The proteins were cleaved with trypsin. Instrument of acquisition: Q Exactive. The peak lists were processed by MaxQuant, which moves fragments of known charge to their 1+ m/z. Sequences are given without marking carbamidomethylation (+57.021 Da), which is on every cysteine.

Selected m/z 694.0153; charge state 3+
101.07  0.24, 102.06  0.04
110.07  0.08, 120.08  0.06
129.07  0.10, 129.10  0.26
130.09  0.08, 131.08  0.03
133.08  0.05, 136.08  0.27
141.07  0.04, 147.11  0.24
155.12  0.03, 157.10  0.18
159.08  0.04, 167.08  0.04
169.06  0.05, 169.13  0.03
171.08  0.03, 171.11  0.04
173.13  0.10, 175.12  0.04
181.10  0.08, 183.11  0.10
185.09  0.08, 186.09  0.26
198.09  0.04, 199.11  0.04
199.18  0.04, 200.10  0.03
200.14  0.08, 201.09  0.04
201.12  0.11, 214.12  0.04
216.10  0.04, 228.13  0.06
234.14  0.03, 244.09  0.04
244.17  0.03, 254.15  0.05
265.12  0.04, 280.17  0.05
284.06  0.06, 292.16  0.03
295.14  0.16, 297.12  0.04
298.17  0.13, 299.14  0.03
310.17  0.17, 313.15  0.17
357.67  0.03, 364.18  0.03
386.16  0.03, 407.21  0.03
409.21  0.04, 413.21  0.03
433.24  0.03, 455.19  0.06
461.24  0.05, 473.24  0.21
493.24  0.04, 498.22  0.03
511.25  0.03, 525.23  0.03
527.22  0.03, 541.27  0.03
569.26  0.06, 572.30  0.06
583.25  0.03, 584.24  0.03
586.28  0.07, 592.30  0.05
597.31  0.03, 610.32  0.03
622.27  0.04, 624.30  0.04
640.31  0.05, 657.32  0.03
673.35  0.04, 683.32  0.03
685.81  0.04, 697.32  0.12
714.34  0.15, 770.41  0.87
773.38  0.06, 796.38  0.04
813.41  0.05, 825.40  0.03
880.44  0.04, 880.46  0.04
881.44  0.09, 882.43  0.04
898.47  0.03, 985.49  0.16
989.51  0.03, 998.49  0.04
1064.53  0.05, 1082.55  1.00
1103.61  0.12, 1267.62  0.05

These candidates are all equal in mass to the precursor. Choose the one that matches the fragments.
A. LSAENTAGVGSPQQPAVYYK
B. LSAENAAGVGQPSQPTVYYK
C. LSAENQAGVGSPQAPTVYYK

Choice B, LSAENAAGVGQPSQPTVYYK. b and y ions matched to peaks: 5 for A, 16 for B and 8 for C.

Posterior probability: 99%
Assignments: 101.07 = imm(Q) | 102.06 = imm(E) | 129.07 = internal-AG | 129.10 = y1-H2O | 130.09 = y1-NH3 | 131.08 = internal-SA-CO | 136.08 = imm(Y) | 141.07 = internal-SA-H2O | 147.11 = y1 | 157.10 = internal-GV | 159.08 = internal-SA | 167.08 = internal-PS-H2O | 171.11 = internal-PT-CO | 173.13 = a2 | 181.10 = internal-PT-H2O | 183.11 = b2-H2O | 185.09 = internal-PS | 186.09 = internal-NA | 198.09 = internal-SQ-H2O | 199.11 = internal-PT | 200.10 = internal-AAG | 201.09 = internal-AE | 201.12 = b2 | 214.12 = internal-GVG | 216.10 = internal-SQ | 228.13 = internal-AGV | 244.09 = internal-EN | 244.17 = a3 | 254.15 = b3-H2O | 280.17 = internal-PTV-H2O | 292.16 = y2-H2O | 295.14 = internal-QPS-H2O | 298.17 = internal-PTV | 310.17 = y2 | 313.15 = internal-QPS | 364.18 = internal-TVY | 386.16 = internal-AENA | 461.24 = internal-PTVY | 473.24 = y3 | 498.22 = b5-NH3 | 511.25 = internal-PSQPT | 569.26 = b6-NH3 | 572.30 = y4 | 586.28 = b6 | 610.32 = internal-PSQPTV | 624.30 = internal-PTVYY | 657.32 = b7 | 673.35 = y5 | 697.32 = b8-NH3 | 714.34 = b8 | 770.41 = y6 | 796.38 = b9-NH3 | 813.41 = b9 | 880.46 = y7-H2O | 881.44 = y7-NH3 | 898.47 = y7 | 985.49 = y8 | 998.49 = b11 | 1064.53 = y9-H2O | 1082.55 = y9 | 1267.62 = y11